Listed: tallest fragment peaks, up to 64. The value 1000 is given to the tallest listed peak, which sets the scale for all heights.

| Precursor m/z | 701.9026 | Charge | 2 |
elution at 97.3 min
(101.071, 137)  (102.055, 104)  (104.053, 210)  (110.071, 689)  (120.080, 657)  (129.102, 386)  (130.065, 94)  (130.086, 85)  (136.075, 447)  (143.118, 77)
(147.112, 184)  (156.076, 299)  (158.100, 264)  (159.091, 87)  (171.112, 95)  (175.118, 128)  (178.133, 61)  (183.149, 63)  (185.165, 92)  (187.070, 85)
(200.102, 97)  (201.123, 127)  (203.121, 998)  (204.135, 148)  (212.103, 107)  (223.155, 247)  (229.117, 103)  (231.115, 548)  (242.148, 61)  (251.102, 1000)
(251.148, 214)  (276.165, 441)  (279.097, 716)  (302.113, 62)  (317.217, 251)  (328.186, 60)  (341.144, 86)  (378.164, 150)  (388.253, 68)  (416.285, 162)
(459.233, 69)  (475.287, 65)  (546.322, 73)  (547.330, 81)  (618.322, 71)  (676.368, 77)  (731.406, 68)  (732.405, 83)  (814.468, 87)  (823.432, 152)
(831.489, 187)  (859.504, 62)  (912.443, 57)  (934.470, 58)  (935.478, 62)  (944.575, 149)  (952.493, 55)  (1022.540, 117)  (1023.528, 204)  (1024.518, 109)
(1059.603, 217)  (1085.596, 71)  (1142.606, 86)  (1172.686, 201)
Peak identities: {"y1": 147.112, "y3": 317.217, "y4": 416.285, "y8": 831.489, "y9": 944.575, "y10": 1059.603, "y11": 1172.686, "b2": 231.115, "y1-H2O": 129.102, "y1-NH3": 130.086, "y8-NH3": 814.468, "a2": 203.121, "internal-VLD": 328.186, "imm(Q)": 101.071, "imm(M)": 104.053}
What it could be: {"MVLDLQSTVVGLK": "99%"}
Modified residues: none; Precursor error: +0.4 ppm; Explained intensity: 31%; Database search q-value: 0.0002; Order not shown by the fragments: M1-V2, Q6-V9, G11-L12
Probably mixed in: HLWDYTFGPEKLNIDTR [z=3] - y1 175.118, b2 251.148, y2 276.165, y5 618.322, y6 731.406, y9 1085.596, y10 1142.606

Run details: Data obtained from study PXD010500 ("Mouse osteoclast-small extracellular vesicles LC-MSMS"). Species sampled: Mus musculus. Sample conditions: strain: RAW264.7; material: small extracellular vesicles from maturing osteoclasts; treatment: RANKL 100 ng/mL and M-CSF 10 ng/mL; medium: alpha-MEM with 10% FBS; extract: 100,000 g pellet, tryptic digest. The protein sample was treated with trypsin for digestion. Acquisition was done on Q Exactive.